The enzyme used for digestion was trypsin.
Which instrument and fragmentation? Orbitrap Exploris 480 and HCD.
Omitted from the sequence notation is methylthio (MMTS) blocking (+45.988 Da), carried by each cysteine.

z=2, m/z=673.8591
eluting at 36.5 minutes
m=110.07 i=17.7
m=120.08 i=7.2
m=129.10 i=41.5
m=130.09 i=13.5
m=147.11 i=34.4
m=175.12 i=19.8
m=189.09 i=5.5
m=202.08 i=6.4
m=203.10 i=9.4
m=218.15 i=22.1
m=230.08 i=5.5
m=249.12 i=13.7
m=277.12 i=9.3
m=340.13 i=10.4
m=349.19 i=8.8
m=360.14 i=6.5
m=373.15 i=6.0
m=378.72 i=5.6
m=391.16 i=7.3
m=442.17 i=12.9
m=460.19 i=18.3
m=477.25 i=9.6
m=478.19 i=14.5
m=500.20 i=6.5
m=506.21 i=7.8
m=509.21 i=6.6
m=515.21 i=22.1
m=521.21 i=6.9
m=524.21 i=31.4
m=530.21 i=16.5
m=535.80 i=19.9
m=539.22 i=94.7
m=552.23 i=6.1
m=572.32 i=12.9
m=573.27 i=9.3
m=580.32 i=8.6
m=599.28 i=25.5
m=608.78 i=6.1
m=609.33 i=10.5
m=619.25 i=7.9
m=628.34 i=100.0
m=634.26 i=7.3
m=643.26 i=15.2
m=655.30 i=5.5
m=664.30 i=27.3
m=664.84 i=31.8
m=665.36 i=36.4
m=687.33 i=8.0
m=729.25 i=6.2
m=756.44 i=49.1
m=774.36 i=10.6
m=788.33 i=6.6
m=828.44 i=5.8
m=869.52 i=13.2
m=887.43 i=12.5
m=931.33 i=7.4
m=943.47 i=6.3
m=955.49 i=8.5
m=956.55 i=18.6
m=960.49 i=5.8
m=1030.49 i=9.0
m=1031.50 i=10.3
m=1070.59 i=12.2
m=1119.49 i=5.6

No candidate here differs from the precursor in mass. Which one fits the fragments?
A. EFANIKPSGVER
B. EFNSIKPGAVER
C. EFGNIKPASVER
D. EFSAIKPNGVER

B, namely EFNSIKPGAVER. Looking at matched b and y ions, we get 5 for A, 12 for B, 5 for C and 5 for D.

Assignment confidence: near certain
Ion assignments: y6 at 628.34, y7 at 756.44, parent-H2O++ at 664.84, y10++ at 535.80, y1 at 175.12, y9 at 956.55, b4-H2O at 460.19, b4 at 478.19, a2 at 249.12, y8 at 869.52, y10 at 1070.59, y11++ at 609.33, b2 at 277.12, b5-H2O at 573.27, b3 at 391.16, immonium F at 120.08, b3-H2O at 373.15, y7++ at 378.72